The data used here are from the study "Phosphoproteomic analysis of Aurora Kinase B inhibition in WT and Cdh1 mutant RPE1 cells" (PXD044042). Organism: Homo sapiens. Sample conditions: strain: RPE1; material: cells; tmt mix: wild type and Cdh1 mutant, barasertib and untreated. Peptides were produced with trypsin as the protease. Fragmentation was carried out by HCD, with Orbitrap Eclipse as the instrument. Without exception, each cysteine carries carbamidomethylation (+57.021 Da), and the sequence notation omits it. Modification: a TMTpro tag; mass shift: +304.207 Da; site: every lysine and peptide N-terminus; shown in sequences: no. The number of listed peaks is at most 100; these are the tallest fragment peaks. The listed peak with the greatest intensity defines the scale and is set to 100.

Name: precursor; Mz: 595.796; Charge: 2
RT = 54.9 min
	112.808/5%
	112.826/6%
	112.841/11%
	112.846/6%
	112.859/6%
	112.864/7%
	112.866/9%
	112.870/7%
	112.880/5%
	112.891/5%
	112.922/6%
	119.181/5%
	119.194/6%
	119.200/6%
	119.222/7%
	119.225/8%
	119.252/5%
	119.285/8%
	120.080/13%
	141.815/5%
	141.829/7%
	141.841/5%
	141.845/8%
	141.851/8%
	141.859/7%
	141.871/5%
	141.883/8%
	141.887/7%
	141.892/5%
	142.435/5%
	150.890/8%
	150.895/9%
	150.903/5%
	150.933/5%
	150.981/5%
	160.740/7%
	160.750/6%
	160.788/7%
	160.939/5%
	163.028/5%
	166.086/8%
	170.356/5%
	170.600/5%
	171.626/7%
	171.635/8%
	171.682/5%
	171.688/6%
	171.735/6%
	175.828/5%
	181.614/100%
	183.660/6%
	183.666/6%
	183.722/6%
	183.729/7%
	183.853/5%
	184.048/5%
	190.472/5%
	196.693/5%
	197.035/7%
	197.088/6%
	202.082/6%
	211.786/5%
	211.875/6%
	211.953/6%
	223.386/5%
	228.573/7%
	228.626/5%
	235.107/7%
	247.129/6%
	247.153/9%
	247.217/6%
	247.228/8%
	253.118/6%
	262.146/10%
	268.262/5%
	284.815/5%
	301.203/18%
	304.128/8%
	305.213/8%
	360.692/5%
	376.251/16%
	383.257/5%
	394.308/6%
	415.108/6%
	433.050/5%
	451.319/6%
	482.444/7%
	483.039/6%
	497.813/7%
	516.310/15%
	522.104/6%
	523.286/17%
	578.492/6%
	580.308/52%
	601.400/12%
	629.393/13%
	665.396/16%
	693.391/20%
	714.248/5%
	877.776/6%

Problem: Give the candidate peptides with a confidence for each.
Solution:
* AM(ox)GIMNSF | almost certain, 99%

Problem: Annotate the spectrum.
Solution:
120.080 F immonium
166.086 y_1
235.107 y_2-H2O
253.118 y_2
305.213 whole tag
376.251 b_1
516.310 b_3-CH4SO
523.286 b_2
580.308 b_3
629.393 b_4-CH4SO
665.396 a_4
693.391 b_4

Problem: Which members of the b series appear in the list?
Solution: b1, b2, b3 and b4.

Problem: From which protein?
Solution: Histone H2B type 3-B (H2BC26, Q8N257), residues 59 to 66; it is shared, with other genes numbering 15.